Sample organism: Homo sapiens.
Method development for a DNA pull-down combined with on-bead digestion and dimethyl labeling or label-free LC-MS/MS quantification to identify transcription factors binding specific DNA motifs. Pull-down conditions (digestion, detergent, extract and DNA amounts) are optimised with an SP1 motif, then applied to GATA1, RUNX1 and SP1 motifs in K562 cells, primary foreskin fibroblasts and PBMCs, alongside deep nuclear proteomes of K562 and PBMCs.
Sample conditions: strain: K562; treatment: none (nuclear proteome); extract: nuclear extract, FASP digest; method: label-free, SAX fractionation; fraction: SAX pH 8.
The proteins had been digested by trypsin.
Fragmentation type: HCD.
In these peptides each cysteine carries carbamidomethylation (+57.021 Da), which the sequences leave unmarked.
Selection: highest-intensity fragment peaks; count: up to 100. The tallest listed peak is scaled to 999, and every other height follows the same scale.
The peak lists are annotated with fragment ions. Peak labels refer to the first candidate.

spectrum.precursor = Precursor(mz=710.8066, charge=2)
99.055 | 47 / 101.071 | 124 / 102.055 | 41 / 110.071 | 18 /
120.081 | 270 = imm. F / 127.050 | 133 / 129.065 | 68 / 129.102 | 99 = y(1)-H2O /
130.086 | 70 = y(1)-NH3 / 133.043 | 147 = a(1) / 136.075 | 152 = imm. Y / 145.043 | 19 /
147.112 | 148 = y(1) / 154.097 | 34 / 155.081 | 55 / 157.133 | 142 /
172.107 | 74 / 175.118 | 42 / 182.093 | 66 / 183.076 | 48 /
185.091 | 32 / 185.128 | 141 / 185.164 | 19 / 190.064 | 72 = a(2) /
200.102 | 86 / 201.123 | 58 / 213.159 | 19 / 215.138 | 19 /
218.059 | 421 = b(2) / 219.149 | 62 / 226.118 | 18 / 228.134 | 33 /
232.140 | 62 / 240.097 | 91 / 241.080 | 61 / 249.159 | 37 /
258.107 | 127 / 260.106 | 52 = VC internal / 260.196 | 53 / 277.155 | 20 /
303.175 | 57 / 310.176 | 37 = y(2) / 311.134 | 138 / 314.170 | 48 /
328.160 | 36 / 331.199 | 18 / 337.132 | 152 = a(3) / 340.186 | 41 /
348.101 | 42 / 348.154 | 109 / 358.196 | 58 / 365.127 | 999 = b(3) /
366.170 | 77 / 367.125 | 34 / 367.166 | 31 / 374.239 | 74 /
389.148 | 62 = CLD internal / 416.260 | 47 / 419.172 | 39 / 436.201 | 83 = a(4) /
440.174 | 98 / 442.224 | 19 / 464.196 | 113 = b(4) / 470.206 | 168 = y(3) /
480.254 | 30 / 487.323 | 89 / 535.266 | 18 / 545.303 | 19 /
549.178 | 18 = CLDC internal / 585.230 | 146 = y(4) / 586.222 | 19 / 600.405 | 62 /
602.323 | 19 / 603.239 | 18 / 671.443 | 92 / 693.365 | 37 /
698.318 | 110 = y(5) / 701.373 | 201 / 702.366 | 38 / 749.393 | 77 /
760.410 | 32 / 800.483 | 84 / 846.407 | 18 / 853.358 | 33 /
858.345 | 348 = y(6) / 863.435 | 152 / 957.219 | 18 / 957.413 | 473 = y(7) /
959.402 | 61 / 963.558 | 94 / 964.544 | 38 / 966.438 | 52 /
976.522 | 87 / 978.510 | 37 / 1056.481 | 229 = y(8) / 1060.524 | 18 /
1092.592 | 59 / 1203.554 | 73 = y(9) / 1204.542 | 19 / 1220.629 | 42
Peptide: CGFVVCLDCYK
Match confidence: 99%
Modifications: only the fixed ones
Calculated mass: 1419.5985 Da
Intensity explained: 50%
Bond coverage: 9 of 10
Source protein: Probable JmjC domain-containing histone demethylation protein 2C (JMJD1C, Q15652)
Position in protein: 1863-1873
Taxon: Homo sapiens
Precursor neutral mass: 1419.599 Da